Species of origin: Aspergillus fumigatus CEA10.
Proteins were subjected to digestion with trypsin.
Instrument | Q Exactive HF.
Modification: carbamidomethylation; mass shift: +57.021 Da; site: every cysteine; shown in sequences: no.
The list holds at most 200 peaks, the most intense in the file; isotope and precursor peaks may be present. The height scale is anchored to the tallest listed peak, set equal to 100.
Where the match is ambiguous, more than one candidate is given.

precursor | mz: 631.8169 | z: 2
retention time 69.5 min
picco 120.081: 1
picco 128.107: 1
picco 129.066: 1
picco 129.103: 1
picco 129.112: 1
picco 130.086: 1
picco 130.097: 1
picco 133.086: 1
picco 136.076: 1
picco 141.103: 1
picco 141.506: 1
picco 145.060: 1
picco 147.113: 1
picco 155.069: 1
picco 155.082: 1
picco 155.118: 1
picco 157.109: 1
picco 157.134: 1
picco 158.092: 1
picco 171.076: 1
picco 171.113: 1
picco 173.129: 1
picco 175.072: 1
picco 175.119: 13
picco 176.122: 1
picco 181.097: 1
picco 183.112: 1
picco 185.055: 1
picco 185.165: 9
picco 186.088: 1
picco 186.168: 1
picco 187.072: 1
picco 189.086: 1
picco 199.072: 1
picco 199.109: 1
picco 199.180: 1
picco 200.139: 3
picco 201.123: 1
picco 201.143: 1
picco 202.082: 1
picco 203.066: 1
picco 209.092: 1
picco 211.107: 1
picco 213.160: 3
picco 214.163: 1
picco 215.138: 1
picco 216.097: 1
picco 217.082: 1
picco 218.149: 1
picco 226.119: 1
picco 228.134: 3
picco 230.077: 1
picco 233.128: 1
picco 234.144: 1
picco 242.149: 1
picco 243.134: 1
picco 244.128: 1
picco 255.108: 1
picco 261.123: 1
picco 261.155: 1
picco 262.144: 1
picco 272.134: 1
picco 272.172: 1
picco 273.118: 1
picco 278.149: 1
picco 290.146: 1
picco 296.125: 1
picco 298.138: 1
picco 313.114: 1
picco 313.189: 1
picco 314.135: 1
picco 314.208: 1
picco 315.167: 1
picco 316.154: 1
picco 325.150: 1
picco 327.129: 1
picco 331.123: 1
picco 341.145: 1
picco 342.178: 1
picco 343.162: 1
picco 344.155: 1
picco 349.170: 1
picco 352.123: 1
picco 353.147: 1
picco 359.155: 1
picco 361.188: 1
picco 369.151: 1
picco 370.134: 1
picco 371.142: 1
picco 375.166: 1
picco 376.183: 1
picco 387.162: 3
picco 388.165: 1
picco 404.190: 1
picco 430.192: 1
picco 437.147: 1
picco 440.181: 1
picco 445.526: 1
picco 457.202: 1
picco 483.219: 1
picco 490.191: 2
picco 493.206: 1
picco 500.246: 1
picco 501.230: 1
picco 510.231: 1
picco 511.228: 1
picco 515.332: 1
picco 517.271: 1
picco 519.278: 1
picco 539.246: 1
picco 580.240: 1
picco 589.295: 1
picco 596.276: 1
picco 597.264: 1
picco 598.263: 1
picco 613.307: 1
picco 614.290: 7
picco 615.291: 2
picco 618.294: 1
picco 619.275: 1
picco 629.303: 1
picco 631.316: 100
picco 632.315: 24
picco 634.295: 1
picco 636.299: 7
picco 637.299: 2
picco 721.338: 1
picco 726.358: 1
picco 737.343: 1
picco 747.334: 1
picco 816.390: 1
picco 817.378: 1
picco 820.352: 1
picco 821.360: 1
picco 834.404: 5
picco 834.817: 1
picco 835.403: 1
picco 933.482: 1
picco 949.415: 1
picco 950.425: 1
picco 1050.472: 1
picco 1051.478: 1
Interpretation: IVTDPTPYNDK
Reliability: high
PTMs: none
Elemental formula: C56H87N13O20
Mass error: +0.2 ppm
Share of listed intensity explained: 18%
Bonds covered: 8 of 10
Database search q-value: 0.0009
Source protein: Isocitrate dehydrogenase [NAD] subunit 2, mitochondrial (IDH2, Q6MYK6)
Protein positions: 261-271
Species: Aspergillus fumigatus
Measured neutral mass: 1261.619 Da
Fragment assignments: {"147.113": "y1+", "376.183": "y3+", "539.246": "y4+", "636.299": "y5+", "737.343": "y6+", "834.404": "y7+", "1050.472": "y9+", "213.160": "b2+", "314.208": "b3+", "129.103": "y1-H2O+", "130.086": "y1-NH3+", "244.128": "y2-H2O+", "359.155": "y3-NH3+", "618.294": "y5-H2O+", "619.275": "y5-NH3+", "816.390": "y7-H2O+", "817.378": "y7-NH3+", "185.165": "a2+", "296.125": "int. TDP-H2O", "314.135": "int. TDP", "375.166": "int. PYN", "490.191": "int. PYND", "136.076": "imm Y", "186.168": "a2+ isotope", "214.163": "b2+ isotope", "637.299": "y5+ isotope", "835.403": "y7+ isotope", "1051.478": "y9+ isotope"}